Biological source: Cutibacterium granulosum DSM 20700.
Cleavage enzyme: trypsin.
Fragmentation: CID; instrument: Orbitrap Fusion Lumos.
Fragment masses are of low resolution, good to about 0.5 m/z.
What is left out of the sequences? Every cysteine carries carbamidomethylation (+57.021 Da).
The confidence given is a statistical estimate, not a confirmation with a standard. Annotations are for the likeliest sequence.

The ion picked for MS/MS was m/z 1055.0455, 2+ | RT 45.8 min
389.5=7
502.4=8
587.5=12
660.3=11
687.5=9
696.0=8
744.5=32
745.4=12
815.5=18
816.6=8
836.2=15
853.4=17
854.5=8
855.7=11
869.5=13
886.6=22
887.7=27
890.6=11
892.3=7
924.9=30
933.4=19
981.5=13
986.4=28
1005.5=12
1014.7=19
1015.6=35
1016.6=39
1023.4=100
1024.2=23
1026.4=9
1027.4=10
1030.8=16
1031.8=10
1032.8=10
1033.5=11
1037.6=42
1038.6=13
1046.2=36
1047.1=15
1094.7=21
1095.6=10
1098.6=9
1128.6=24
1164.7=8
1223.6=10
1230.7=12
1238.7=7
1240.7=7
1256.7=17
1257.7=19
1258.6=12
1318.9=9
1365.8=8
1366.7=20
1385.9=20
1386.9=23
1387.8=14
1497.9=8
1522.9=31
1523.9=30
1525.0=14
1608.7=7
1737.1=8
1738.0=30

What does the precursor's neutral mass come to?
2108.076 Da = 2 × (m/z − 1.00728).

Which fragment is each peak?
y3 +LTR = 389.5, y4 +I = 502.4, y6 +GQ = 687.5, y7 +G = 744.5, y8 +A = 815.5, y9 +A = 886.6, y10 +E = 1015.6, y11 +I = 1128.6, y12 +Q = 1256.7, y13 +E = 1385.9, y14 +H = 1522.9, y16 +TL = 1737.1, y17++ +Q = 933.4, b5 = 587.5, b7 +HE = 853.4, b8 +Q = 981.5, b9 +I = 1094.7, b10 +E = 1223.6, b12 +AA = 1365.8, y12-H2O = 1238.7, b7-NH3 = 836.2, parent-H2O++ = 1046.2, y7 iso1 = 745.4, y8 iso1 = 816.6, b7 iso1 = 854.5, b9 iso1 = 1095.6, y14 iso1 = 1523.9

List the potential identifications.
M(ox)PQTLHEQIEAAGGQILTR
Confidence: confident
Not ruled out: none in contention

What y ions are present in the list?
y3, y4, y6, y7, y8, y9, y10, y11, y12, y13, y14, y16 and y17.

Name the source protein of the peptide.
Protoporphyrinogen oxidase (H641_05350, U1GIZ4), residues 219 to 237 (not unique: other genes encoding it, 1).

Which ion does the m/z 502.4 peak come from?
The ion y4 gives the peak at m/z 502.4; it corresponds to the last 4 residues (ILTR), charge 1+.

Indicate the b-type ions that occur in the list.
b5, b7, b8, b9, b10 and b12.